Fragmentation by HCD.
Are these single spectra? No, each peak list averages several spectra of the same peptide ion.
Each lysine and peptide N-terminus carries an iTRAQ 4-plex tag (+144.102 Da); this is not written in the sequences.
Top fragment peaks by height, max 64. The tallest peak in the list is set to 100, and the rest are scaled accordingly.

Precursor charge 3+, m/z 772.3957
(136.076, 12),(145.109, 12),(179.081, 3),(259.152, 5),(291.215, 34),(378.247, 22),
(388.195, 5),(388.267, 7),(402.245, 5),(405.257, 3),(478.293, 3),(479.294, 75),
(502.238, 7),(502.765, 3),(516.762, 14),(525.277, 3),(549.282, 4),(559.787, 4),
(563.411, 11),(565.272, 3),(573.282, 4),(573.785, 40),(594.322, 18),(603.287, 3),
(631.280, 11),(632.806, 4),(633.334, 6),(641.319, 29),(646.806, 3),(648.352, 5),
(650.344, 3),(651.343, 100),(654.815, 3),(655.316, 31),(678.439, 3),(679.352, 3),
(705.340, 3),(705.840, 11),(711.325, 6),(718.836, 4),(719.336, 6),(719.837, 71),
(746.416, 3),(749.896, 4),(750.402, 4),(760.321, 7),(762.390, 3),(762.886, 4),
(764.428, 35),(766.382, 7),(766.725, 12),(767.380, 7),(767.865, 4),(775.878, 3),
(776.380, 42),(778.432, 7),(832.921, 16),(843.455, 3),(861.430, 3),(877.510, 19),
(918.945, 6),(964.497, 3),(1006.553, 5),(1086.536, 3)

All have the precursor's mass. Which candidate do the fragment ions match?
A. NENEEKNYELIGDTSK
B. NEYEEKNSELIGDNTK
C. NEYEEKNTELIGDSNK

A, peptide NENEEKNYELIGDTSK. b and y ions that find a matching peak: 23 for A, 5 for B and 5 for C.

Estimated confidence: near certain
Assignments:
- immonium Y, 136.076
- cleaved tag, 145.109
- b1, 259.152
- y1, 291.215
- y2, 378.247
- b2, 388.195
- internal-EK, 402.245
- y3, 479.294
- b3, 502.238
- b6^2, 516.762
- b7-NH3^2, 565.272
- b7^2, 573.785
- y4, 594.322
- a4, 603.287
- b4, 631.280
- y5-H2O, 633.334
- b8-NH3^2, 646.806
- y5, 651.343
- b8^2, 655.316
- internal-EKNY, 679.352
- b9-NH3^2, 711.325
- b9^2, 719.837
- y6-H2O, 746.416
- b5, 760.321
- y6, 764.428
- prec-NH3^3, 766.725
- b10-H2O^2, 767.380
- b10-NH3^2, 767.865
- b10^2, 776.380
- y11^2, 778.432
- b11^2, 832.921
- b12^2, 861.430
- y7, 877.510
- b13^2, 918.945
- y14^2, 964.497
- y8, 1006.553